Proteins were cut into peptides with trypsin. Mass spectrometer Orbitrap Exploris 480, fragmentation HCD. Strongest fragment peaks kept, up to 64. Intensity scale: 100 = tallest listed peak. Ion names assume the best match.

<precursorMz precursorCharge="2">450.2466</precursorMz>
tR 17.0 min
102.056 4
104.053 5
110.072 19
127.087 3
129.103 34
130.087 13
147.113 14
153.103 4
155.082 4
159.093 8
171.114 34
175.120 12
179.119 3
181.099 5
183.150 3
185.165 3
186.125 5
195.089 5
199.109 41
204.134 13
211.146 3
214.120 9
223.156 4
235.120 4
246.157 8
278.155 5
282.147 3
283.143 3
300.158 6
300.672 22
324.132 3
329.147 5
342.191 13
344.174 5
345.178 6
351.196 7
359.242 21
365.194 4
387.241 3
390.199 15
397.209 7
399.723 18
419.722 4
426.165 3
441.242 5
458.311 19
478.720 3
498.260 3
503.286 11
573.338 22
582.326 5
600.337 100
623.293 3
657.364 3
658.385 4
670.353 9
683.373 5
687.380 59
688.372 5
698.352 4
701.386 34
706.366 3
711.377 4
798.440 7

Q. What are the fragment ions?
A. 102.056 is E immonium; 129.103 is y1-H2O+; 130.087 is y1-NH3+; 147.113 is y1+; 171.114 is a2+; 181.099 is b2-H2O+; 183.150 is int PL-CO; 186.125 is y2-H2O+; 199.109 is b2+; 204.134 is y2+; 211.146 is int PL; 282.147 is b3-H2O+; 300.158 is b3+; 300.672 is y6++; 342.191 is y7-H2O++; 351.196 is y7++; 390.199 is y4+; 397.209 is b4+; 399.723 is y8++; 441.242 is precursor-H2O++; 503.286 is y5+; 582.326 is y6-H2O+; 600.337 is y6+; 683.373 is y7-H2O+; 701.386 is y7+; 798.440 is y8+

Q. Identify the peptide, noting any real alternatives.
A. TPTPLGEGK [99%]

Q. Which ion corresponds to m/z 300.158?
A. m/z 300.158 is due to b3+, that is, the first 3 residues (TPT), charge 1+.